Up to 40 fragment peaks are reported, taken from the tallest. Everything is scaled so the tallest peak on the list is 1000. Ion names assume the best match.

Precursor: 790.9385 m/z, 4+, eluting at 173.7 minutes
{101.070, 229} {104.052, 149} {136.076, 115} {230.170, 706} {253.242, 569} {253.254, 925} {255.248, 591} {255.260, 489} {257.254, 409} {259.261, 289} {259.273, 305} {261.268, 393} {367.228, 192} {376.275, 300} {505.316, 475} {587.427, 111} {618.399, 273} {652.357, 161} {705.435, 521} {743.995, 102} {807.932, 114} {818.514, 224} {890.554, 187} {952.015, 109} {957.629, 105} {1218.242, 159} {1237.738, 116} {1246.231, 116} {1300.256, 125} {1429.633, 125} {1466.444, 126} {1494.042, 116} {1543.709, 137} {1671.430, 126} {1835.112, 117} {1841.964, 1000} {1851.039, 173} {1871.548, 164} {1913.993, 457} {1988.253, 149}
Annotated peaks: 376.275 -> y1 +K[+229.1629], 505.316 -> y2 +E, 618.399 -> y3 +L, 705.435 -> y4 +S, 818.514 -> y5 +L, 587.427 -> b1 +[+229.1629]-K[+229.1629], 807.932 -> b10++, 1913.993 -> b13 +LDA, 101.070 -> imm. Q, 104.052 -> imm. M, 230.170 -> cleaved tag
Match: [+229.1629]-K[+229.1629]PDRDEWGTALDAMQVALSLEK[+229.1629]
Probability: 0.90
Runners-up: none
Modifications: a TMT 6/10/11-plex tag on the N-terminus, a TMT 6/10/11-plex tag on K1 and a TMT 6/10/11-plex tag on K22 | Precursor mass error: +1.3 ppm | Share of listed intensity explained: 32% | Backbone bonds with an ion: 8 of 21 | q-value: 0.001 | Protein: Ferritin (MGAL_10B047983, A0A8B6BFV8) | Organism: Mytilus galloprovincialis

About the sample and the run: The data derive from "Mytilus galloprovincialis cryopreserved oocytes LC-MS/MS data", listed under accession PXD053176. The sample material stems from Mytilus galloprovincialis. Sample details: material: oocytes; multiplexed conditions: seawater control, DMSO 1.5 M, ethylene glycol 1.5 M, each cryoprotectant with flash freezing or monitored slow freezing; fraction: 7. Proteins were proteolysed with trypsin. The experiment used LTQ Orbitrap Elite as its mass spectrometer.